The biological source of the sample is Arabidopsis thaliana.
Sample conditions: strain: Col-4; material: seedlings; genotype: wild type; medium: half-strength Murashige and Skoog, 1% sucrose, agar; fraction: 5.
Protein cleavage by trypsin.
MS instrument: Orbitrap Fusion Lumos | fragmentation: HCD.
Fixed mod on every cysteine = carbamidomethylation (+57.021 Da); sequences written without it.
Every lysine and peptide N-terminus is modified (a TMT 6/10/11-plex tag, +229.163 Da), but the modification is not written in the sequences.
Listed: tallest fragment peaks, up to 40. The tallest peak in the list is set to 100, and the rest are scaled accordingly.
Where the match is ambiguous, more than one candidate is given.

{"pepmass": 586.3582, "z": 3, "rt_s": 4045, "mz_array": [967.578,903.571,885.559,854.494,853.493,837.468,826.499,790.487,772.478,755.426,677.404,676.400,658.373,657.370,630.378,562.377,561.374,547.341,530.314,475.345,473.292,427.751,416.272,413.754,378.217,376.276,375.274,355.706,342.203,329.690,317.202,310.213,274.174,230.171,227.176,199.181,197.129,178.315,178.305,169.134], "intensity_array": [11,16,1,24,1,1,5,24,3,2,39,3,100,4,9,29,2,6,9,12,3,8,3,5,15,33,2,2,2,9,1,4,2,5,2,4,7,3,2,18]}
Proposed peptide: SVGGQPVLIDSVK, probability 0.99
Modifications: only the fixed ones
Elemental formula: C73[13C]8H139N17[15N]2O23
Calculated mass: 1756.0500 Da
Mass error: +1.6 ppm
Share of listed intensity explained: 85%
Cleavages seen: 12 of 12
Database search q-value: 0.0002
Residues the ladder does not order: none
Marked peaks: int. PV-CO 169.134, int. PV 197.129, int. LI-CO 199.181, int. LI 227.176, tag ion 230.171, int. PVL 310.213, b1 317.202, int. LID 342.203, y1 376.276, b2 416.272, b3 473.292, y2 475.345, b4 530.314, y3 562.377, a5 630.378, b5 658.373, y4 677.404, b6 755.426, y5-H2O 772.478, y5 790.487, a7 826.499, b7-NH3 837.468, b7 854.494, y6-H2O 885.559, y6 903.571, b8 967.578